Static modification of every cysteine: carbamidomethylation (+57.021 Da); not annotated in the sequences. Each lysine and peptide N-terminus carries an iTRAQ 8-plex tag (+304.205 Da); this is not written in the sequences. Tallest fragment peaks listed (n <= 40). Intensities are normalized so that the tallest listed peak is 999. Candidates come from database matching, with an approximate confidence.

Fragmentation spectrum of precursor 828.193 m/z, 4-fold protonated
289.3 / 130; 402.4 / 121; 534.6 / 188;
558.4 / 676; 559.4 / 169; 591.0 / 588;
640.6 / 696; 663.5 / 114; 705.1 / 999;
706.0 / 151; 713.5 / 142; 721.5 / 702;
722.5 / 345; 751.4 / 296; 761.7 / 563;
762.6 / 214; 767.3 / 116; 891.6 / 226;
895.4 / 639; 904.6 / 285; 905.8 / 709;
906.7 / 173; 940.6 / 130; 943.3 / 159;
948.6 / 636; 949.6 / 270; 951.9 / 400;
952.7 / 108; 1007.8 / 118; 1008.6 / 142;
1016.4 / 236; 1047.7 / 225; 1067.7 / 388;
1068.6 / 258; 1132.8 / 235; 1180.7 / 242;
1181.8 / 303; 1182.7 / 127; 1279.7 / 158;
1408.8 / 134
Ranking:
  LM(ox)EPIYLVEIQCPEQVVGGIYGVLNR | 0.99
Modified residues: oxidation on M2
Elemental formula: C142[13C]7H241N36[15N]O43S2
Backbone bonds with an ion: 14 of 25
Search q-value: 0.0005
Marked peaks: y2 = 289.3; y3 = 402.4; y5 = 558.4; y6 = 721.5; y8 = 891.6; y9 = 948.6; y10 = 1047.7; y14(2+) = 751.4; y16(2+) = 895.4; y17(2+) = 951.9; y18(2+) = 1016.4; b5 = 904.6; b6 = 1067.7; b6(2+) = 534.6; b7 = 1180.7; b7(2+) = 591.0; b8 = 1279.7; b8(2+) = 640.6; b9 = 1408.8; b9(2+) = 705.1; b10(2+) = 761.7; b17(2+) = 1181.8; y5 isotope = 559.4; y6 isotope = 722.5; y9 isotope = 949.6; b6 isotope = 1068.6

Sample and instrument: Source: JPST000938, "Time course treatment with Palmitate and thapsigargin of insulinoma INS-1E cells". The sample material stems from Rattus rattus. Sample details: material: INS-1E insulinoma cells; strain: INS-1E. Proteolysis: trypsin. Note that the data were acquired on LTQ Orbitrap Velos with CID fragmentation. Fragment m/z values are accurate only to about 0.5.